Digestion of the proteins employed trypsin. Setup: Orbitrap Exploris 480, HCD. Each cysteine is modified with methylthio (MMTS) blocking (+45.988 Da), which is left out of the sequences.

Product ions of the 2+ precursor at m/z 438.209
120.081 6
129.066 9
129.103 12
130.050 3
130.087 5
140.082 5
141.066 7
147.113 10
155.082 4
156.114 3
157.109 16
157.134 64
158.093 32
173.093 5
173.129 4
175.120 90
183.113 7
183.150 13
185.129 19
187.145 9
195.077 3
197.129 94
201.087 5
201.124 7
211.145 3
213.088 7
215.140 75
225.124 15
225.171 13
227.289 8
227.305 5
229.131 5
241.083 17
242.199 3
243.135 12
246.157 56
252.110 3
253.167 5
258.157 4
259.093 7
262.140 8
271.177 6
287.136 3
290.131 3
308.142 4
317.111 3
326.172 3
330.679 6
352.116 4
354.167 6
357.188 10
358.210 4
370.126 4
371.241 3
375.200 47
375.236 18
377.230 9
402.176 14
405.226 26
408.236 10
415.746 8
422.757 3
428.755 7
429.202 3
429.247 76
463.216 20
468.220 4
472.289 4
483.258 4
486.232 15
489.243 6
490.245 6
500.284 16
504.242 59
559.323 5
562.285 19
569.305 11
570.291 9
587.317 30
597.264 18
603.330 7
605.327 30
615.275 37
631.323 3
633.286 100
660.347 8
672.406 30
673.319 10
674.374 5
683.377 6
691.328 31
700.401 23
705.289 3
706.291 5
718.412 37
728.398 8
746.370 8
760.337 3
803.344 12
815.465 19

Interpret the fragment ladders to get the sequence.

From precursor m/z 438.209 and charge 2+, the neutral mass comes to 874.403 Da.

y ladder as read from the C-terminus, with water plus a proton (19.018) as the base:
y1 175.120: +156.102 = R
y2 246.157: +71.037 = A
y3 375.200: +129.043 = E
y4 504.242: +129.042 = E
y5 633.286: +129.044 = E
y6 746.370: +113.084 = L/I
Going from the last y ion to the whole peptide (MH+): 129.04 = E

The peptide matched here is ELEEEAR; its mass is calculated as 874.403 Da. The masses do not tell L from I, so that choice is not read from the ladders.

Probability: 0.99
Matched peaks: y1 (175.120), y2 (246.157), y3 (375.200), y4 (504.242), y5 (633.286), y6 (746.370), b2 (243.135), y1-H2O (157.109), y1-NH3 (158.093), y2-NH3 (229.131), y3-H2O (357.188), y4-H2O (486.232), y5-H2O (615.275), y5-H2O(2+) (308.142), b2-H2O (225.124), b3-H2O (354.167), a2 (215.140), prec-H2O(2+) (429.202)